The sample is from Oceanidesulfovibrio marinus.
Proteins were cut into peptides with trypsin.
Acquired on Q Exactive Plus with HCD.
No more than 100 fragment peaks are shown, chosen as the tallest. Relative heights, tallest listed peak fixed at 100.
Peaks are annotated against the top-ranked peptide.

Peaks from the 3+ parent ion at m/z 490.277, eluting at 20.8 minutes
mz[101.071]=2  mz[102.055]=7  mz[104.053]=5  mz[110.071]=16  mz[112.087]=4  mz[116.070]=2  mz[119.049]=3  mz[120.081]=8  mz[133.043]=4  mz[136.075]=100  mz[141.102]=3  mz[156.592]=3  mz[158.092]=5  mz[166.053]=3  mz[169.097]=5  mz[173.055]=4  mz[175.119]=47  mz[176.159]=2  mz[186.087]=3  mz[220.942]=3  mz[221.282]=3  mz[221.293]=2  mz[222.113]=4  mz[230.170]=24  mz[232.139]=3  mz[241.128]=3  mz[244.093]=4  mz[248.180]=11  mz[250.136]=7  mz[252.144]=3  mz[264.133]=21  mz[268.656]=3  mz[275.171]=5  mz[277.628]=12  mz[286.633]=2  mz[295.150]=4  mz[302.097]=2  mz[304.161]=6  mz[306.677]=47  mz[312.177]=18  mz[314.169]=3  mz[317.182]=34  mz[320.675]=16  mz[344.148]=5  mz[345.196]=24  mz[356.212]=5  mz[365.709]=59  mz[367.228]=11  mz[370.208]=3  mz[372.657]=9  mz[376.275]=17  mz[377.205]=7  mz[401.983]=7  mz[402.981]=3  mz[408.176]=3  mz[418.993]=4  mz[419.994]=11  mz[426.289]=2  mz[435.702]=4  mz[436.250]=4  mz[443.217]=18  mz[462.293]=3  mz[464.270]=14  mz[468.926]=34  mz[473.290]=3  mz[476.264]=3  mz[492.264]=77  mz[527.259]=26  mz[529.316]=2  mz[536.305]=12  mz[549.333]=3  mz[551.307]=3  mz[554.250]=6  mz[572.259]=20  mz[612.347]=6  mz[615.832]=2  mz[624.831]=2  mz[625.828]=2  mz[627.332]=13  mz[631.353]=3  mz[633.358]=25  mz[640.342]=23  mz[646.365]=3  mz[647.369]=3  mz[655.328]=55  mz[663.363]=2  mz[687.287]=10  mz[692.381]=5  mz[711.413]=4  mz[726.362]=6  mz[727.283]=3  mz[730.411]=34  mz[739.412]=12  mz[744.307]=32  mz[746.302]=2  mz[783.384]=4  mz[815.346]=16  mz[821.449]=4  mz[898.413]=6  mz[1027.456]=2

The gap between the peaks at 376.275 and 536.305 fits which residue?
Subtraction gives 160.030, which matches the residue mass of cysteine (C) with carbamidomethylation (160.031).

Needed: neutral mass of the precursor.
The neutral mass is 1467.809 Da, from (m/z − 1.00728) × 3.

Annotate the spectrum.
376.28 = y1 +K(tmt), 536.31 = y2 +C(cam), 268.66 = y2++, 633.36 = y3 +P, 317.18 = y3++, 730.41 = y4 +P, 365.71 = y4++, 367.23 = b1 +(tmt)-H, 527.26 = b2 +C(cam), 264.13 = b2++, 640.34 = b3 +I, 320.68 = b3++, 739.41 = b4 +V, 370.21 = b4++, 612.35 = a3, 711.41 = a4, 110.07 = immonium H, 133.04 = immonium C(cam), 230.17 = intact tag

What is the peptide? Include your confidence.
(tmt)-HC(cam)IVPPC(cam)K(tmt) (high, 99%)
Another precursor seems to contribute: (tmt)-DFYAGDEMHR, charge 3, m/z 490.56; its peaks: 175.12 = y1, 312.18 = y2, 443.22 = y3, 492.26 = b2, 572.26 = y4, 655.33 = b3, 687.29 = y5, 726.36 = b4, 744.31 = y6, 783.38 = b5, 815.35 = y7, 898.41 = b6, 1027.46 = b7